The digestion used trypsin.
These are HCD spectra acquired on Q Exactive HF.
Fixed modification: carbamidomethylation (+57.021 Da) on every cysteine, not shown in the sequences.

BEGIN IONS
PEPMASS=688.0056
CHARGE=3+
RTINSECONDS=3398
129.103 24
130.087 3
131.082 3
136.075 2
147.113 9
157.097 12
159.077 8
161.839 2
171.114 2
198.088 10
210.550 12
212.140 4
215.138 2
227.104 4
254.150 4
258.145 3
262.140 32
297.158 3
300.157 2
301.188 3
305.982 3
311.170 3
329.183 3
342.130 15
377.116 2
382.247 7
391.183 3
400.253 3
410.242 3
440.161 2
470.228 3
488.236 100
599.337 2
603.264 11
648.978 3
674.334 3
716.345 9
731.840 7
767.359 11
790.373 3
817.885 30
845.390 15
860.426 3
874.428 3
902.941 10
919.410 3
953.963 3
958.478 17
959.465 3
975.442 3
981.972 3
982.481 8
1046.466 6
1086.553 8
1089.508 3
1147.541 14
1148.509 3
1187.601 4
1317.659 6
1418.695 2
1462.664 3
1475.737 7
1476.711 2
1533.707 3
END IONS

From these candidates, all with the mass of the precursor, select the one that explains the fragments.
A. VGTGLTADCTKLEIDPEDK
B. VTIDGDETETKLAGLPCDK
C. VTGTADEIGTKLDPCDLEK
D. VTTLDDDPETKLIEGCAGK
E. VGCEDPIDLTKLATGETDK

Best fit: A
The counts of b and y ions that match are 21 for A, 3 for B, 4 for C, 2 for D and 4 for E.

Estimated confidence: near certain, 99%
Fragment ions: 129.103 -> a2, 130.087 -> y1-NH3, 131.082 -> int(GT-CO), 147.113 -> y1, 157.097 -> b2, 159.077 -> int(GT), 171.114 -> int(GL), 215.138 -> int(LT), 227.104 -> int(PE), 258.145 -> b3, 262.140 -> y2, 297.158 -> b4-H2O, 329.183 -> int(GTGL), 342.130 -> int(DPE), 377.116 -> int(DCT), 391.183 -> y3, 410.242 -> b5-H2O, 470.228 -> y4-H2O, 488.236 -> y4, 603.264 -> y5, 674.334 -> y11++, 716.345 -> y6, 731.840 -> y12++, 767.359 -> y13++, 817.885 -> y14++, 845.390 -> y7, 874.428 -> y15++, 902.941 -> y16++, 958.478 -> y8, 981.972 -> y18++, 982.481 -> y18++ isotope, 1086.553 -> y9, 1187.601 -> y10, 1462.664 -> y12, 1533.707 -> y13